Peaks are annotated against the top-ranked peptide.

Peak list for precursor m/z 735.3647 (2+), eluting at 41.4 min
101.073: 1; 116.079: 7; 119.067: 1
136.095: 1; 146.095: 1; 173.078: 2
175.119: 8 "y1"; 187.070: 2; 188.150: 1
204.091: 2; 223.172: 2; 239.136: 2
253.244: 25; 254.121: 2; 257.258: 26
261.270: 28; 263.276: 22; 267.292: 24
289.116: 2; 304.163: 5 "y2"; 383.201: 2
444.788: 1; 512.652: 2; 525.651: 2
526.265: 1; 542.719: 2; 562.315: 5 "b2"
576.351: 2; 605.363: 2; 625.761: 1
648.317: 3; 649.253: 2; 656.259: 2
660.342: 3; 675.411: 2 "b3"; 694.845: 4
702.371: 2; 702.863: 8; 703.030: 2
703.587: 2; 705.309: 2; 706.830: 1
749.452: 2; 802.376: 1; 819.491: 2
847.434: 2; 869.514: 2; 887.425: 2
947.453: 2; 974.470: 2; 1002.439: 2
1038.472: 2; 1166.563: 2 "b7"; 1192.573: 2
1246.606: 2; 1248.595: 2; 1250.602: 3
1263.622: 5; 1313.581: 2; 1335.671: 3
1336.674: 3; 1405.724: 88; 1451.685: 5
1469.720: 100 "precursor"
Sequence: [TMTpro]-EQLM[Oxidation]SQEER
Estimated confidence: fairly high, 90%
Formula: C53[13C]7H101N15[15N]2O23S
Error: -0.3 ppm
Matched intensity: 27%
Cleavages seen: 4 of 8
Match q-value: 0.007
Precursor neutral mass: 1468.715 Da

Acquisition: Source species: Cricetulus griseus. The study examines how S-sulfocysteine, a cysteine derivative used in feeds, is taken up and metabolized by antibody-producing CHO-K1 GS cells during a fed-batch process. Cells fed cysteine or S-sulfocysteine were sampled over culture days for metabolomics and TMT-based proteomics. These runs are high-pH fractions of one TMT-multiplexed day-10 proteome sample. The digest was prepared with trypsin. These spectra were measured on timsTOF Pro.